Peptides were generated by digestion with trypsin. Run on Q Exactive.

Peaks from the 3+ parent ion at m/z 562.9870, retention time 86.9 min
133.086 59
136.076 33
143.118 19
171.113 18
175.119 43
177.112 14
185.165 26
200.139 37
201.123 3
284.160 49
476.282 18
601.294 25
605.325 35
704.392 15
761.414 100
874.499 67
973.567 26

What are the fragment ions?
y7 (761.414); y8 (874.499); y1 (175.119); y5 (605.325); y9 (973.567); b7 (601.294); internal IG-CO (143.118); y4 (476.282); internal IG (171.113); y6 (704.392); internal LS (201.123)

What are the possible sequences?
  SGAATNVLVIGVETLSR 99%

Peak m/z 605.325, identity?
The ion y5 gives the peak at m/z 605.325; it corresponds to the last 5 residues (ETLSR), charge 1+.

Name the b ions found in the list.
b7.

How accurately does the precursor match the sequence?
The calculated value is m/z 562.9843, and the resulting error is +4.7 ppm.